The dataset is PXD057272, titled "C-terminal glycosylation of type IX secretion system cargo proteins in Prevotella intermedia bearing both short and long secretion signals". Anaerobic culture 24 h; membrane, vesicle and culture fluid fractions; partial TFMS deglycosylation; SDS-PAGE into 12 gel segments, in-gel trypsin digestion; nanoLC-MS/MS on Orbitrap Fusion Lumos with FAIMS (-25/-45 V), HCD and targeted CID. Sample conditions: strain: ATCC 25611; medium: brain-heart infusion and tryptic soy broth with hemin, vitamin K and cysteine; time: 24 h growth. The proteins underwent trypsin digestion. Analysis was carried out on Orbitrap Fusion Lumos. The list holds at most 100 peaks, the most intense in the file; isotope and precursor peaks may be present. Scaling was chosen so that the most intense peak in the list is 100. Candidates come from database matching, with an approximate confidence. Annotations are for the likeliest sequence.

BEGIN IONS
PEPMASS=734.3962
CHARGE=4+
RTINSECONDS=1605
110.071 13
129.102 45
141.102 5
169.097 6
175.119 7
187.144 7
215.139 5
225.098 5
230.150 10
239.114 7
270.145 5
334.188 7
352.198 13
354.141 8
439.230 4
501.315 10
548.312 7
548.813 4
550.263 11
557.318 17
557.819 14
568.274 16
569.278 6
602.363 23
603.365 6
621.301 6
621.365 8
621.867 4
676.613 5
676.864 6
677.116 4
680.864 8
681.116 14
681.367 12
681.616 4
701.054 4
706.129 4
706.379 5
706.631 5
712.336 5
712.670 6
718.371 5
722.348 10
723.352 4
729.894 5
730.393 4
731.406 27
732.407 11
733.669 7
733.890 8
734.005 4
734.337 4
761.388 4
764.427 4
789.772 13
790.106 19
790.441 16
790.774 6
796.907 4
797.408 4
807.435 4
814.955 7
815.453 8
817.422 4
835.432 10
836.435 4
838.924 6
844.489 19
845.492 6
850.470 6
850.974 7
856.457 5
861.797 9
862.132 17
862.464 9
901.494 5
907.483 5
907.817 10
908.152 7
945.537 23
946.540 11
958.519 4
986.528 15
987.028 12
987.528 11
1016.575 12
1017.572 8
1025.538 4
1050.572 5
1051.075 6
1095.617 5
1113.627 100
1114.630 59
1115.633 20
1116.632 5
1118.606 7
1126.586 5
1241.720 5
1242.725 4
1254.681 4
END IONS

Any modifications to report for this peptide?
None to report.

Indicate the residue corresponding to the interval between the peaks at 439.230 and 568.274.
Gap: 129.044 | Match: glutamate (E) | Residue mass: 129.043

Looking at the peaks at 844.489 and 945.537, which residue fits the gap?
They sit 101.048 apart, and that matches threonine (T) (residue mass 101.048).

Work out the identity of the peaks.
y11 1113.627 | y11 isotope 1114.630 | y7 731.406 | y6 602.363 | y9 945.537 | y11 2nd isotope 1115.633 | y24^3+ isotope 790.106 | y8 844.489 | y11^2+ 557.318 | y26^3+ isotope 862.132 | b5 568.274 | y24^3+ 2nd isotope 790.441 | y20^2+ 986.528 | y27^4+ isotope 681.116 | y11^2+ isotope 557.819 | y24^3+ 789.772 | b3 352.198 | H immonium 110.071 | y10 1016.575 | y20^2+ isotope 987.028 | y27^4+ 2nd isotope 681.367 | y9 isotope 946.540 | y20^2+ 2nd isotope 987.528 | b5-18 550.263 | y7 isotope 732.407 | y5 501.315 | b8 835.432 | internal TK 230.150 | y27^3+ isotope 907.817 | b7 722.348 | y26^3+ 861.797 | y26^3+ 2nd isotope 862.464 | y27^4+ 680.864 | y10 isotope 1017.572 | internal HSE 354.141 | y12^2+ 621.365 | y16^2+ isotope 815.453 | y27^3+ 2nd isotope 908.152 | a2 187.144 | y1 175.119 | internal TH 239.114 | b3-18 334.188 | y17^2+ isotope 850.974 | y16^2+ 814.955 | y11-18^2+ 548.312 | y6 isotope 603.365 | y24^3+ 3rd isotope 790.774 | b5 isotope 569.278 | internal PA 169.097 | y8 isotope 845.492 | y17^2+ 850.470 | y21^2+ isotope 1051.075 | b17-17^2+ 838.924 | y27^3+ 907.483 | b2 215.139 | internal HS 225.098 | y12 1241.720 | y11 3rd isotope 1116.632 | internal PAT 270.145 | precursor-18^4+ 729.894 | y28^4+ 2nd isotope 706.631 | y11-18 1095.617 | y21^2+ 1050.572 | internal PA-28 141.102 | y28^4+ isotope 706.379 | a8 807.435 | b16^2+ isotope 797.408 | y12 isotope 1242.725 | b4 439.230 | y12^2+ isotope 621.867 | y28^4+ 706.129 | b8-18 817.422 | b8 isotope 836.435 | y15^2+ 764.427 | y11-18^2+ isotope 548.813 | b7 isotope 723.352 | b15^2+ 761.388 | b16^2+ 796.907 | y27^4+ 3rd isotope 681.616

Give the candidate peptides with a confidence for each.
ITHSEPGIKGNTATNATKPATLETGAVVR
Conf.: very high